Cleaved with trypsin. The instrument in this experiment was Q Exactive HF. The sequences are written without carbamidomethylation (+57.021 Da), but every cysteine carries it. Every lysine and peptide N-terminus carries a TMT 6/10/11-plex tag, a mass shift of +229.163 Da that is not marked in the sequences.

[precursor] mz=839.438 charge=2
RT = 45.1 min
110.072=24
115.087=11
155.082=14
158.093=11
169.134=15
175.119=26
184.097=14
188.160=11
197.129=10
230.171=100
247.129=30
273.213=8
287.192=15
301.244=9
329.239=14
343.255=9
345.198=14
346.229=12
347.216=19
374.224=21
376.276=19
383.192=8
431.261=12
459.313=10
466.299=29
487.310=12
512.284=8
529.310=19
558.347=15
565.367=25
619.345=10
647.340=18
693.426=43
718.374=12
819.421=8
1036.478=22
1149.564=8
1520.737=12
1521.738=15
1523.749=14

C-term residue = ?
R = arginine.

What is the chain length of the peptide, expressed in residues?
Residue count: 14.

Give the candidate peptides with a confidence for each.
GSLCATCGLPVTGR
Confidence in the match: 0.99
Could also be: none

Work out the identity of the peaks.
175.12 -> y1, 529.31 -> y5, 287.19 -> b1, 374.22 -> b2, 487.31 -> b3, 647.34 -> b4, 718.37 -> b5, 819.42 -> b6, 1036.48 -> b8, 1149.56 -> b9, 158.09 -> y1-NH3, 512.28 -> y5-NH3, 346.23 -> a2, 459.31 -> a3, 619.35 -> a4, 230.17 -> whole tag